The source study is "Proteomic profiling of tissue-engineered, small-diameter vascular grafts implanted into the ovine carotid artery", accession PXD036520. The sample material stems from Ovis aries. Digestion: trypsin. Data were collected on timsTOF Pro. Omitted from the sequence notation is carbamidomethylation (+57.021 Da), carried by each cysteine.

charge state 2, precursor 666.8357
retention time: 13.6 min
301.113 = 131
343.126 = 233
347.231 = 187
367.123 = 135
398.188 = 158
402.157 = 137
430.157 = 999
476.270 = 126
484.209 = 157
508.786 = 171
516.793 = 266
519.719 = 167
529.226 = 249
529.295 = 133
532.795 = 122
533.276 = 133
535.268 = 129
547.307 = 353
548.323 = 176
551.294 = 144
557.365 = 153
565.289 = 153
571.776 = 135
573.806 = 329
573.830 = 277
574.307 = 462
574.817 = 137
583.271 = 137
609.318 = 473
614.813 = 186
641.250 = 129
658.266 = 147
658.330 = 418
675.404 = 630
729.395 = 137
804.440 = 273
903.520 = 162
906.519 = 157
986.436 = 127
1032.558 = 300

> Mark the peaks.
347.231 y3 +SLK; 476.270 y4 +E; 547.307 y5 +A; 675.404 y6 +K; 804.440 y7 +E; 903.520 y8 +V; 1032.558 y9 +E; 573.806 y10(2+) +N; 609.318 y11(2+) +A; 301.113 b3 +DAN; 430.157 b4 +E; 529.226 b5 +V; 658.266 b6 +E; 986.436 b9 +KAE; 529.295 y5-18; 565.289 y10-17(2+); 641.250 b6-17; 658.330 precursor-17(2+); 574.307 y10(2+) 13C

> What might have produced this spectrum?
1) DANEVEKAESLK (prob. 0.99)